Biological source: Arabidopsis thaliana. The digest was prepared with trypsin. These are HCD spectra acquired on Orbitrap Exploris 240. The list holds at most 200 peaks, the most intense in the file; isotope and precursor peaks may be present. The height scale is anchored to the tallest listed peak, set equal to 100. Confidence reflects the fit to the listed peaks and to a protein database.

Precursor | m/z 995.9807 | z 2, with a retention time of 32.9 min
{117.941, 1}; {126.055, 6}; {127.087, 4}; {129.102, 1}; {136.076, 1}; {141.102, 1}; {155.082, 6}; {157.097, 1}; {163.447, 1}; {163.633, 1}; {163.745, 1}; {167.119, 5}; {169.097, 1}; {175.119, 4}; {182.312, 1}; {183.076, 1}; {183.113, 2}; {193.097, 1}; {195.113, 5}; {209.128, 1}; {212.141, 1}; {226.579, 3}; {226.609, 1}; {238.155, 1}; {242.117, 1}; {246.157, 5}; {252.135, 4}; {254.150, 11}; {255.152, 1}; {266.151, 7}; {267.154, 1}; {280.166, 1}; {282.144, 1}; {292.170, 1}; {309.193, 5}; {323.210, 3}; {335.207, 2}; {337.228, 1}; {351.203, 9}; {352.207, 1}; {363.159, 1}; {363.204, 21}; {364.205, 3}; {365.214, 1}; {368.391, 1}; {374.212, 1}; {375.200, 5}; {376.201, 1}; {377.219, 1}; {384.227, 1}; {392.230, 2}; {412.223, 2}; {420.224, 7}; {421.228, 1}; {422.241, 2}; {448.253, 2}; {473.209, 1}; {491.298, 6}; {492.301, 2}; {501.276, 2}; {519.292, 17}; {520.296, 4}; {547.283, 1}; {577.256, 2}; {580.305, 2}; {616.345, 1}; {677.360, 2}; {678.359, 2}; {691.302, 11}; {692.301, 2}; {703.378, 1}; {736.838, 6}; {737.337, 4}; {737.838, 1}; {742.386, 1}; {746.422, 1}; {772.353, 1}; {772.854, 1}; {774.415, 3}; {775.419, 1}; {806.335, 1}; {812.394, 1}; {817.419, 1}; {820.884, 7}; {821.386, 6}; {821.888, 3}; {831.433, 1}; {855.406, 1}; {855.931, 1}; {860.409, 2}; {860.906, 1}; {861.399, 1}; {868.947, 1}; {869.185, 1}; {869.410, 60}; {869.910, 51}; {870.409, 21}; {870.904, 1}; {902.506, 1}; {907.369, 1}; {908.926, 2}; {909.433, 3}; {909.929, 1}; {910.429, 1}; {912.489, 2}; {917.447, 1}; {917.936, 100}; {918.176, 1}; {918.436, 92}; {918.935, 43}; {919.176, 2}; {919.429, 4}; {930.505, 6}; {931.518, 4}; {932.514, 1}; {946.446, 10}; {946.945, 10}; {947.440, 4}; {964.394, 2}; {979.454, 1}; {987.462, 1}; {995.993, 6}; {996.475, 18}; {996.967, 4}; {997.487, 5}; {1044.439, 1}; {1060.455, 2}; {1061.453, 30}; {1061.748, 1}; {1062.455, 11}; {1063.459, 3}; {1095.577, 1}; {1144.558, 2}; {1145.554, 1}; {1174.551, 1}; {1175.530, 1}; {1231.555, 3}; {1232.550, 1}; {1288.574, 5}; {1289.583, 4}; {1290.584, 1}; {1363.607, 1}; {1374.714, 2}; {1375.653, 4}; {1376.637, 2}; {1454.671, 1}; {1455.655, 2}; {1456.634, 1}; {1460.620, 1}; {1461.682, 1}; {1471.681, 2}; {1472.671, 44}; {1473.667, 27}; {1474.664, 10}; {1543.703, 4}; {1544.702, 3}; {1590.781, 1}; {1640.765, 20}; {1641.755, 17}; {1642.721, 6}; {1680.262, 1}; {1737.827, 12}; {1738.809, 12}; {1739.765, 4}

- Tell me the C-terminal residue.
  R, arginine.

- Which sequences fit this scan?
  VGPPPAPSGGLPGTDNSDQ(+0.98)AR, 99%

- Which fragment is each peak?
  127.09 → internal-GP-CO
129.10 → a2
141.10 → internal-PA-CO
155.08 → internal-GP
157.10 → b2
167.12 → internal-PP-CO
169.10 → internal-PA
175.12 → y1
195.11 → internal-PP
246.16 → y2
252.14 → internal-GPP
254.15 → b3
255.15 → b3 iso1
266.15 → internal-PPA
267.15 → internal-PPA iso1
323.21 → a4
351.20 → b4
352.21 → b4 iso1
363.20 → internal-PPPA
364.21 → internal-PPPA iso1
375.20 → y3
376.20 → y3 iso1
412.22 → internal-PSGGL
448.25 → b5
491.30 → a6
492.30 → a6 iso1
501.28 → b6-H2O
519.29 → b6
520.30 → b6 iso1
577.26 → y5
616.35 → b7
691.30 → y6
692.30 → y6 iso1
703.38 → b8
736.84 → y15²⁺
737.34 → y15²⁺ iso1
737.84 → y15²⁺ iso2
742.39 → b9-H2O
772.35 → y16²⁺
772.85 → y16²⁺ iso1
806.34 → y7
817.42 → b10
820.88 → y17²⁺
821.39 → y17²⁺ iso1
821.89 → y17²⁺ iso2
860.41 → y18-H2O²⁺
860.91 → y18-H2O²⁺ iso1
869.41 → y18²⁺
869.91 → y18²⁺ iso1
870.41 → y18²⁺ iso2
870.90 → y18²⁺ iso3
902.51 → a11
907.37 → y8
908.93 → y19-H2O²⁺
909.43 → y19-NH3²⁺
909.93 → y19-NH3²⁺ iso1
910.43 → y19-NH3²⁺ iso2
912.49 → b11-H2O
917.94 → y19²⁺
918.44 → y19²⁺ iso1
918.94 → y19²⁺ iso2
919.43 → y19²⁺ iso3
930.51 → b11
946.45 → y20²⁺
946.95 → y20²⁺ iso1
947.44 → y20²⁺ iso2
964.39 → y9
987.46 → precursor-NH3²⁺
1044.44 → y10-NH3
1061.45 → y10
1062.46 → y10 iso1
1063.46 → y10 iso2
1174.55 → y11
1231.56 → y12
1232.55 → y12 iso1
1288.57 → y13
1289.58 → y13 iso1
1290.58 → y13 iso2
1454.67 → y15-H2O
1455.66 → y15-NH3
1472.67 → y15
1473.67 → y15 iso1
1474.66 → y15 iso2
1543.70 → y16
1544.70 → y16 iso1
1640.77 → y17
1641.76 → y17 iso1
1737.83 → y18

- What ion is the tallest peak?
  For m/z 917.936, the assignment is y19²⁺: the last 19 residues (PPPAPSGGLPGTDNSDQAR), charge 2+.

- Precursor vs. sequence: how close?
  Taking 995.9769 as the calculated m/z, the error equals +3.8 ppm.

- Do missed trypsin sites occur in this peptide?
  No, none.